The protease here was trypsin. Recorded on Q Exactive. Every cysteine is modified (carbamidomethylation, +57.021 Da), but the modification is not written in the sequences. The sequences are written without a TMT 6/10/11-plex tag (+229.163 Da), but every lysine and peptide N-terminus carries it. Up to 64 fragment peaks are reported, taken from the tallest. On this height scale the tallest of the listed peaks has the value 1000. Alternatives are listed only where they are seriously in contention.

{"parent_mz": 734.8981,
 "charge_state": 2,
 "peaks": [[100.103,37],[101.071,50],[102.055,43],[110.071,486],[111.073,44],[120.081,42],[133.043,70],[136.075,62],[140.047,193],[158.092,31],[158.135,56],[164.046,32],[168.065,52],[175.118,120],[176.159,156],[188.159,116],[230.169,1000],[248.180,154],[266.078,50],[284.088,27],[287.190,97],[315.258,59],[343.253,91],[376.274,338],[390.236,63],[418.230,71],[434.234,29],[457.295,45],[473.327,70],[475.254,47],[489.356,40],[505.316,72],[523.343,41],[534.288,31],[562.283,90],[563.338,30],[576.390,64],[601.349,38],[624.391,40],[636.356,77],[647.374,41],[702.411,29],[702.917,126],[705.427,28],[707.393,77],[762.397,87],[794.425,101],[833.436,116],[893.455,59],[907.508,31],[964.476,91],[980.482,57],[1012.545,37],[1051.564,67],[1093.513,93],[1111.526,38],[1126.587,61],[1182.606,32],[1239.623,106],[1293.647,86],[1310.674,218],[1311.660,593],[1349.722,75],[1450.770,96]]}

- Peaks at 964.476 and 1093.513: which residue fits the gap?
  The two peaks differ by 129.037; this matches glutamate (E), residue mass 129.043.

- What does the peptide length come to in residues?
  It contains 10 residues.

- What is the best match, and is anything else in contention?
  GMGSLSAMEK
Match confidence: 0.99

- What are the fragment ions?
  cleaved tag (230.17) | y1 (376.27) | b7 (833.44) | y5 (794.43) | b1 (287.19) | b9 (1093.51) | b8 (964.48) | b4 (562.28) | b6 (762.40) | y3 (636.36) | y4 (707.39) | y2 (505.32) | b2 (418.23) | y8 (1051.56) | a2 (390.24) | b3 (475.25) | imm(E) (102.06) | y9 (1182.61) | a4 (534.29) | y6 (907.51)

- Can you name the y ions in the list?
  y1, y2, y3, y4, y5, y6, y8 and y9.

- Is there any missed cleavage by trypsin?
  None present.